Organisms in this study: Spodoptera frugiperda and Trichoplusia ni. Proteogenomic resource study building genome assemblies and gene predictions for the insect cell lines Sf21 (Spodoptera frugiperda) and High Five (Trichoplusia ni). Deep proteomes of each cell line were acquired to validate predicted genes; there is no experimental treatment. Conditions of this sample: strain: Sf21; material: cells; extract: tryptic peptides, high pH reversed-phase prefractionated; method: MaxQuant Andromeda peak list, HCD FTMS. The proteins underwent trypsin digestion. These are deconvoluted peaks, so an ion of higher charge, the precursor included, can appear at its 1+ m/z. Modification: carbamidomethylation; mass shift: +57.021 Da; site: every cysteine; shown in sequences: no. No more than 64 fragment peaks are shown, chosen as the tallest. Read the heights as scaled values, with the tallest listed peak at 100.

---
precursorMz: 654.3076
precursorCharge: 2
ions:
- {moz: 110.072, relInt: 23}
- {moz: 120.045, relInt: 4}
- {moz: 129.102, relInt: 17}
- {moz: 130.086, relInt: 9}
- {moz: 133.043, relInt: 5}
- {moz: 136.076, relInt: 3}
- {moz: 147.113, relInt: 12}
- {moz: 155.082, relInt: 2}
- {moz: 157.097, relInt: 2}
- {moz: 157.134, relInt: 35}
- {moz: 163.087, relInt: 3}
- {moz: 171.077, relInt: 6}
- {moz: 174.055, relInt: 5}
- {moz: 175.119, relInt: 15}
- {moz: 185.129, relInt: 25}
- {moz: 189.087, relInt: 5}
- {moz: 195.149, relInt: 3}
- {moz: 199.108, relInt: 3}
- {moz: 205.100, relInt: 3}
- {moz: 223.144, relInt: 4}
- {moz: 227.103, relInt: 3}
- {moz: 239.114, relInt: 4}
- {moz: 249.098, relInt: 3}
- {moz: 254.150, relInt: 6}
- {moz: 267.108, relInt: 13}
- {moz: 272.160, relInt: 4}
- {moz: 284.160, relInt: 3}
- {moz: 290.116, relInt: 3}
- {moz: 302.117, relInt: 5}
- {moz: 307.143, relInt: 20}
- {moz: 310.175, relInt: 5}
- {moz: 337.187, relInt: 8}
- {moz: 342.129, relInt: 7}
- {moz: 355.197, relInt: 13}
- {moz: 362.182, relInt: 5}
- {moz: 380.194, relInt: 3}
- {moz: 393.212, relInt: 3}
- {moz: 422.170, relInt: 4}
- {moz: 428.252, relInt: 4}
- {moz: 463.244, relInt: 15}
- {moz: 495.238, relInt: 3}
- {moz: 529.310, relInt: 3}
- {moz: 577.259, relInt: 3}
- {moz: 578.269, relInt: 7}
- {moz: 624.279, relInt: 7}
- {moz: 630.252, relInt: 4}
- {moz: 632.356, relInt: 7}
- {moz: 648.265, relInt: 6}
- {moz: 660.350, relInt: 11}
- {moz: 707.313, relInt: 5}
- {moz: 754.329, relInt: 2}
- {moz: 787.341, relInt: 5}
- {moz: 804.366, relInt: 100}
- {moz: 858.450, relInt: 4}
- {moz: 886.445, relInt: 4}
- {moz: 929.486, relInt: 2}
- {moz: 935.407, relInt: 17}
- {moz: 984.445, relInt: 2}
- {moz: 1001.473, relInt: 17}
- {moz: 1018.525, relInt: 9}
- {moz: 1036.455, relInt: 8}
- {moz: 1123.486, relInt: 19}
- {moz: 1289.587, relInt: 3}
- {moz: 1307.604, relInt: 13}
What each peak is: 133.04 is immonium C(cam) | 157.13 is a2 | 171.08 is internal-ST-H2O | 175.12 is y1 | 185.13 is b2 | 189.09 is internal-ST | 199.11 is internal-PE-CO | 227.10 is internal-PE | 254.15 is b3-H2O | 272.16 is b3 | 342.13 is internal-PED | 355.20 is b4-H2O | 463.24 is y3 | 578.27 is y4 | 630.25 is internal-PEDCK | 707.31 is y5 | 787.34 is y6-NH3 | 804.37 is y6 | 935.41 is y7 | 1036.46 is y8 | 1123.49 is y9 | 1307.60 is prec
Candidates, best first:
#1 ALSTMPEDCKR | 0.99
Modifications: only the fixed ones | Calculated mass: 1306.6010 Da | Error: -0.2 ppm | Cleavages seen: 8 of 10 | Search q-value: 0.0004 | Precursor neutral mass: 1306.601 Da | Stretches of unproven order: A1-L2, C9-K10